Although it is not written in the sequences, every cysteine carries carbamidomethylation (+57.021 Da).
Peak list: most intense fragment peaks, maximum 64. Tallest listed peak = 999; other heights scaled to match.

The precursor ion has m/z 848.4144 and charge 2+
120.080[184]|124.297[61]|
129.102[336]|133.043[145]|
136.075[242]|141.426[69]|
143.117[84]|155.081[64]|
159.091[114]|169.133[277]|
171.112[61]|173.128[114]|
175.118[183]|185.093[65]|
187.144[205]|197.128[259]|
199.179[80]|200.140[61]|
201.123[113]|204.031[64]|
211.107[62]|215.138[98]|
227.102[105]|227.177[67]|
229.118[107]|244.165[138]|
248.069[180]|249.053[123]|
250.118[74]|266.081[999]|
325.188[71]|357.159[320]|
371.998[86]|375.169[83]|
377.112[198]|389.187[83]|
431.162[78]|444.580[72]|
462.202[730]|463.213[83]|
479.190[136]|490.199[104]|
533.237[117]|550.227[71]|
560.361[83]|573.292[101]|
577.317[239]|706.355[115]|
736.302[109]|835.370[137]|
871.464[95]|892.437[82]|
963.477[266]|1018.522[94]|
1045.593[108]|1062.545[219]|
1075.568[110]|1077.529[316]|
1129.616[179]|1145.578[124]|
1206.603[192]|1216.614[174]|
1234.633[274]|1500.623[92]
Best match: KVWYEWAVTAPVCS
Conf.: 99%
Modified residues: only the fixed ones
Chemical formula: C80H114N18O21S
Intensity explained: 46%
Bond coverage: 8 of 13
Order not shown by the fragments: K1-Y4, P11-V12, C13-S14
Ions assigned: imm C(cam) (133.043), imm Y (136.075), imm W (159.091), y2-H2O (248.069), y2 (266.081), int. PVC (357.159), y4 (462.202), int. WYE (479.190), y5 (533.237), int. YEWA (550.227), b9-H2O²⁺ (573.292), b4 (577.317), b5 (706.355), b6 (892.437), b7 (963.477), b8 (1062.545), b9-H2O (1145.578), b10-H2O (1216.614), b10 (1234.633)

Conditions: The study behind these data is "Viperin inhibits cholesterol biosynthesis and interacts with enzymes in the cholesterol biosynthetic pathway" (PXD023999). Sample organism: Homo sapiens. The sample: strain: HEK293T; material: cells; genotype: 3x-FLAG-viperin overexpression; treatment: anti-FLAG pull-down; extract: anti-FLAG immunoprecipitation. Proteolysis: trypsin. Data were collected with HCD fragmentation on Orbitrap Fusion.